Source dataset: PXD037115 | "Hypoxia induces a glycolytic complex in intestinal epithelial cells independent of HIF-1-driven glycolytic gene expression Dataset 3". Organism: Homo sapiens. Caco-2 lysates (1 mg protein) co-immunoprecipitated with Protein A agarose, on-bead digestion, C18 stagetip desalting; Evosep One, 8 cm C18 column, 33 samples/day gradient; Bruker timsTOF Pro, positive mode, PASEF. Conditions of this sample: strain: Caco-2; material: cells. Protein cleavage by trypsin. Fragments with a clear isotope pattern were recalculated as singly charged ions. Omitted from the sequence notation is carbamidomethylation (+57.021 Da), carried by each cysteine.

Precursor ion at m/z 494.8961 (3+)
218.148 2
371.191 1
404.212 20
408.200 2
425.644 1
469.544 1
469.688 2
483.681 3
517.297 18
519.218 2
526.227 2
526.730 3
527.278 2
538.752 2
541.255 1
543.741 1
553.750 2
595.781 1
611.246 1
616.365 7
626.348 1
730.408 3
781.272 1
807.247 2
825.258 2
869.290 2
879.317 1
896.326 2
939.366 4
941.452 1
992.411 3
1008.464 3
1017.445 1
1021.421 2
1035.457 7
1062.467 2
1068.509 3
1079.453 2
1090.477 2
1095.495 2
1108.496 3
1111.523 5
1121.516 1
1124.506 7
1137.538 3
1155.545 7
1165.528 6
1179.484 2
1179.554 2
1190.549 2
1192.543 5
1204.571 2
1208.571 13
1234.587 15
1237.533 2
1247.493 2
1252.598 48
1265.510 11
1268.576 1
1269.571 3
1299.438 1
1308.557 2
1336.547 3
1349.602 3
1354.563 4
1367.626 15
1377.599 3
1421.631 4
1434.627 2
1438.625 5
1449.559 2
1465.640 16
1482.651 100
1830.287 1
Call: no confident match